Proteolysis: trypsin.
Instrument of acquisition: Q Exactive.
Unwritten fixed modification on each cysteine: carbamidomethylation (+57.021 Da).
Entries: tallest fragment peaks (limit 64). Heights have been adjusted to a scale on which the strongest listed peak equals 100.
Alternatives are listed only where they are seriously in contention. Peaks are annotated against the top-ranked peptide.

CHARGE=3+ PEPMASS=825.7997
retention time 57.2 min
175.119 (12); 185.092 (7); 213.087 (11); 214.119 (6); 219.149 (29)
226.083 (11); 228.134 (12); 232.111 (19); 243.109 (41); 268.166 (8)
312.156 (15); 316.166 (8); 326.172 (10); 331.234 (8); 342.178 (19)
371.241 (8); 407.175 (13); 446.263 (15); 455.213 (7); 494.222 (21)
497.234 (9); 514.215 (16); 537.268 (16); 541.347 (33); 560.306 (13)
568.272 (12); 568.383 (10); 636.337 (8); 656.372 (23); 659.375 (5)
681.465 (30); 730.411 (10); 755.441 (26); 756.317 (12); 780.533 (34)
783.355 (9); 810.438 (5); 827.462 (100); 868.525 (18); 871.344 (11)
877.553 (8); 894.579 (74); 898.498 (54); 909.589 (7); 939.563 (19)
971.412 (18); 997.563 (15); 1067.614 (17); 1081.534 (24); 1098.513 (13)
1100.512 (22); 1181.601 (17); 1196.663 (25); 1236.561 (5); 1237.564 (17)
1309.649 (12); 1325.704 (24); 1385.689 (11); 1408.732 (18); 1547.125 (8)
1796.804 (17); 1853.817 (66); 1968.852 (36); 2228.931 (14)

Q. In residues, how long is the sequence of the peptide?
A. Residue count: 24.

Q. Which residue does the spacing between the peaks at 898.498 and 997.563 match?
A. The gap is 99.065, which matches valine (V), residue mass 99.068.

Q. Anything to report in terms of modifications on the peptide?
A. No, none.

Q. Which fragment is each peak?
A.
* 331.234 = y3
* 446.263 = y4
* 560.306 = y5
* 659.375 = y6
* 730.411 = y7
* 827.462 = y8
* 898.498 = y9
* 997.563 = y10
* 1385.689 = y14
* 568.383 = b5
* 681.465 = b6
* 780.533 = b7
* 894.579 = b8
* 810.438 = y8-NH3
* 219.149 = b4-H2O 2+
* 877.553 = b8-NH3
* 268.166 = internal-VAP
* 312.156 = internal-PVD
* 497.234 = internal-PAVND
* 514.215 = internal-PVDSD
* 568.272 = internal-PAVNDA

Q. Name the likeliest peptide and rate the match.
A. KVQVLIVNPVDSDAVAPAVNDAIK
Certainty: confident, 99%
Next best: none
Another precursor seems to contribute: FVCVDGPEFDAHKVDFDGMMR (3+, m/z 824.70): y1 175.119, b3 407.175, y4 494.222, y6 756.317, y7 871.344, y9 1098.513